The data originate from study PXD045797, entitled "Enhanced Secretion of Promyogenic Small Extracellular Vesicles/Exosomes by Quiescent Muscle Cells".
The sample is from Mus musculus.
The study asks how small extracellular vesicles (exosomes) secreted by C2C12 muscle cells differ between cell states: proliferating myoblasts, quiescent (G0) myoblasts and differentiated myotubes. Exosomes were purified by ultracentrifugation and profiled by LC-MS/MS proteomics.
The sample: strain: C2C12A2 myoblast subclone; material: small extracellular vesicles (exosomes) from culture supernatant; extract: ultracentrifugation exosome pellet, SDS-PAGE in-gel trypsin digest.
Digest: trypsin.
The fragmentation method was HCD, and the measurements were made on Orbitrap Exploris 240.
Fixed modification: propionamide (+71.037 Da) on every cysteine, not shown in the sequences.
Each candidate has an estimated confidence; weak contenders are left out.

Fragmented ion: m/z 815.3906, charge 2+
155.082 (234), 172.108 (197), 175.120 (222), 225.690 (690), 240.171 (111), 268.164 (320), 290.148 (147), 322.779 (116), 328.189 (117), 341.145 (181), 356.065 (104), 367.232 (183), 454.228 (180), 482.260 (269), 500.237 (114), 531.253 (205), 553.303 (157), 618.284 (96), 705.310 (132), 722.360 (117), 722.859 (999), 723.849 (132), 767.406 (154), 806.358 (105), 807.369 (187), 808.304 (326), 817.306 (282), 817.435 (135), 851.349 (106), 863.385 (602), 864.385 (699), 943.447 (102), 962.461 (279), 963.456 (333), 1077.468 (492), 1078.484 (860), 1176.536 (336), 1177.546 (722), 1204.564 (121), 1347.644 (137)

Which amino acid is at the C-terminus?
R, that is, arginine.

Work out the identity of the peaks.
y1+ = 175.12, y2+ = 290.15, y5+ = 531.25, y6+ = 618.28, y7+ = 705.31, y8+ = 806.36, y9+ = 863.39, y10+ = 962.46, y11+ = 1077.47, y12+ = 1176.54, y15++ = 722.36, b4+ = 341.15, b5+ = 454.23, b6+ = 553.30, b8+ = 767.41, internal PGL = 268.16, internal LVD = 328.19, internal PGLV = 367.23, internal PGLVD = 482.26, y10+ 13C = 963.46

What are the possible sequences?
ADPGLVDVGTSSPGSDR 99%

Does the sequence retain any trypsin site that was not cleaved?
No site was missed.